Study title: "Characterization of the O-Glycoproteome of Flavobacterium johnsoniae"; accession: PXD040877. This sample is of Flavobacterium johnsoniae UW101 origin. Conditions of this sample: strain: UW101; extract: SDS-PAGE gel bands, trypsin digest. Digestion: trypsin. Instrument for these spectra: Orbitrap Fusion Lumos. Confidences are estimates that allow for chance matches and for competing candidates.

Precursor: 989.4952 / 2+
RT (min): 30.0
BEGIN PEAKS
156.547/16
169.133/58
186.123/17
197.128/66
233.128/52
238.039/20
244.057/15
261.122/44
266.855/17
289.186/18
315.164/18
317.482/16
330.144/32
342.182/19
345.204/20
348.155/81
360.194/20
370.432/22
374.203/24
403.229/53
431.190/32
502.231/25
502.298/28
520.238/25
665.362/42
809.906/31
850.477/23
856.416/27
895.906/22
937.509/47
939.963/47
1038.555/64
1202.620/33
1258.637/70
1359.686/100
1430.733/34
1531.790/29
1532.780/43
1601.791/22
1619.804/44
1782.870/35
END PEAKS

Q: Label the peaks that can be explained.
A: 289.19 -> y3, 403.23 -> y4, 502.30 -> y5, 665.36 -> y6, 850.48 -> y7, 937.51 -> y8, 1038.56 -> y9, 1258.64 -> y11, 1359.69 -> y12, 1430.73 -> y13, 809.91 -> y15++, 939.96 -> y17++, 197.13 -> b2, 360.19 -> b3, 1601.79 -> y15-NH3, 342.18 -> b3-H2O, 169.13 -> a2, 233.13 -> PY-CO internal, 261.12 -> PY internal, 330.14 -> PYS-H2O internal, 348.16 -> PYS internal, 374.20 -> TSK(cam) internal, 520.24 -> PYSTA internal

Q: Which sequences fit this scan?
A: VPYSTATGYTSK(cam)YVNAAK (high)

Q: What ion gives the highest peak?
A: The signal at m/z 1359.686 corresponds to y12, namely the last 12 residues (TGYTSKYVNAAK), charge 1+.